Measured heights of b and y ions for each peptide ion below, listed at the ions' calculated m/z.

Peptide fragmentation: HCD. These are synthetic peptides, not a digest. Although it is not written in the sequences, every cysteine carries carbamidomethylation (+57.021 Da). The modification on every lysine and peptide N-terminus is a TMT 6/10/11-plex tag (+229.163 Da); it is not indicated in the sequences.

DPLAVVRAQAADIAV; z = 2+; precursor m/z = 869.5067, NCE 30
-----
345.197	90 <b1>
555.334	3 <b3>
625.875	3 <b10(2+)>
626.371	10 <b4>
661.393	7 <b11(2+)>
718.907	100 <b12(2+)>
725.440	7 <b5>
775.449	31 <b13(2+)>
810.967	34 <b14(2+)>
824.508	3 <b6>
1393.816	28 <y14>
-----

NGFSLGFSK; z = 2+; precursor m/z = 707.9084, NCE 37
-----
344.213	71 <b1>
376.276	100 <y1>
401.235	48 <b2>
463.308	67 <y2>
548.303	62 <b3>
610.376	30 <y3>
635.335	82 <b4>
667.398	95 <y4>
748.419	36 <b5>
780.482	40 <y5>
805.441	58 <b6>
867.514	53 <y6>
952.509	28 <b7>
1014.582	20 <y7>
1039.541	18 <b8>
1071.604	42 <y8>
-----

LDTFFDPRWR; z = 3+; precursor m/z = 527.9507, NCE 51
-----
175.119	73 <y1>
259.153	12 <y3(2+)>
307.680	100 <y4(2+)>
343.254	23 <b1>
361.198	65 <y2>
458.281	85 <b2>
517.299	2 <y3>
559.329	23 <b3>
614.352	3 <y4>
706.397	5 <b4>
853.466	1 <b5>
-----

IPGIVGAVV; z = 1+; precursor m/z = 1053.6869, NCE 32
-----
217.155	2 <y2>
343.254	100 <b1>
440.307	3 <b2>
444.282	3 <y5>
497.328	14 <b3>
610.413	34 <b4>
709.481	21 <b5>
711.440	38 <y8>
766.502	11 <b6>
837.540	20 <b7>
936.608	13 <b8>
-----

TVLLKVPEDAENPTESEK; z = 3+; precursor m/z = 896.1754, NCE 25
-----
556.894	100 <b6(2+)>
727.455	100 <b9(2+)>
884.516	50 <b12(2+)>
1233.616	50 <y9>
-----

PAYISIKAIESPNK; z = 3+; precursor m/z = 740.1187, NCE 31
-----
294.189	3 <y3(2+)>
376.276	31 <y1>
398.260	11 <b2>
490.319	4 <y2>
561.323	20 <b3>
587.371	59 <y3>
616.394	49 <b7(2+)>
651.913	55 <b8(2+)>
672.916	25 <y8(2+)>
674.407	81 <b4>
708.455	79 <b9(2+)>
729.458	11 <y9(2+)>
761.440	11 <b5>
772.974	100 <y10(2+)>
803.446	35 <y5>
816.492	33 <b11(2+)>
829.516	11 <y11(2+)>
865.019	5 <b12(2+)>
874.524	5 <b6>
916.530	15 <y6>
922.040	5 <b13(2+)>
946.567	5 <y13(2+)>
987.567	15 <y7>
-----

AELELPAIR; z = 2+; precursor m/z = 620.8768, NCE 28
-----
175.119	50 <y1>
569.377	50 <y5>
672.377	100 <b4>
785.461	50 <b5>
-----

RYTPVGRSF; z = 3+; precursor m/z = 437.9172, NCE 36
-----
166.086	35 <y1>
193.639	43 <b1(2+)>
253.118	25 <y2>
275.171	5 <b2(2+)>
325.695	13 <b3(2+)>
331.685	14 <y6(2+)>
374.221	40 <b4(2+)>
386.271	12 <b1>
423.755	15 <b5(2+)>
452.266	23 <b6(2+)>
466.241	79 <y4>
530.317	4 <b7(2+)>
565.309	78 <y5>
650.382	6 <b3>
662.362	100 <y6>
763.410	11 <y7>
846.503	4 <b5>
903.525	4 <b6>
926.473	7 <y8>
-----

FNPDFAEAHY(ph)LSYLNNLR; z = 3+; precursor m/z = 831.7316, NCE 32
-----
175.119	27 <y1>
288.203	11 <y2>
377.239	8 <b1>
402.246	10 <y3>
491.282	36 <b2>
516.289	21 <y4>
629.373	22 <y5>
629.806	64 <b9(2+)>
686.824	98 <y10(2+)>
703.361	74 <b4>
722.343	51 <y11(2+)>
751.321	100 <b10(2+)>
786.864	11 <y12(2+)>
792.436	31 <y6>
807.863	33 <b11(2+)>
822.383	11 <y13(2+)>
850.430	39 <b5>
879.468	76 <y7>
895.917	24 <y14(2+)>
921.467	29 <b6>
989.453	8 <b14(2+)>
992.552	85 <y8>
1001.957	20 <y16(2+)>
1046.474	9 <b15(2+)>
1050.509	57 <b7>
1121.547	75 <b8>
1160.038	9 <b17(2+)>
1235.582	63 <y9>
1372.641	15 <y10>
1443.678	9 <y11>
-----

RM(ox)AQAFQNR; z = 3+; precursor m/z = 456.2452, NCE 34
-----
175.119	75 <y1>
193.639	25 <b1(2+)>
417.220	75 <y3>
475.758	25 <b6(2+)>
539.787	25 <b7(2+)>
564.289	100 <y4>
635.326	100 <y5>
834.422	25 <y7>
-----

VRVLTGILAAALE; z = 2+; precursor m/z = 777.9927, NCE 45
-----
148.060	13 <y1>
261.145	12 <y2>
329.239	3 <b1>
428.284	35 <b6(2+)>
484.826	68 <b7(2+)>
541.368	100 <b8(2+)>
576.887	66 <b9(2+)>
584.408	2 <b3>
612.406	13 <b10(2+)>
697.492	2 <b4>
798.540	1 <b5>
855.561	20 <b6>
968.645	26 <b7>
1081.729	8 <b8>
1152.767	5 <b9>
1223.804	3 <b10>
-----

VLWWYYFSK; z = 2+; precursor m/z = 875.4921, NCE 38
-----
329.239	100 <b1>
376.276	63 <y1>
442.323	82 <b2>
463.308	35 <y2>
610.376	24 <y3>
628.402	64 <b3>
773.440	34 <y4>
814.481	32 <b4>
936.503	44 <y5>
977.545	17 <b5>
1122.582	28 <y6>
1421.745	11 <y8>
-----

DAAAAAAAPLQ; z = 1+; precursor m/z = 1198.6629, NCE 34
-----
345.197	20 <b1>
357.213	8 <y3>
416.234	18 <b2>
428.250	2 <y4>
487.271	35 <b3>
558.308	58 <b4>
629.346	80 <b5>
700.383	92 <b6>
771.420	100 <b7>
842.457	53 <b8>
939.510	2 <b9>
1052.594	3 <b10>
-----

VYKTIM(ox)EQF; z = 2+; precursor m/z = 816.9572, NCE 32
-----
166.086	10 <y1>
294.145	13 <y2>
329.239	51 <b1>
475.807	40 <b4(2+)>
492.302	19 <b2>
532.349	83 <b5(2+)>
570.223	6 <y4>
605.867	36 <b6(2+)>
670.388	71 <b7(2+)>
734.418	100 <b8(2+)>
849.560	23 <b3>
950.608	20 <b4>
1063.692	33 <b5>
1141.612	10 <y7>
1210.727	9 <b6>
1304.676	27 <y8>
1339.770	24 <b7>
-----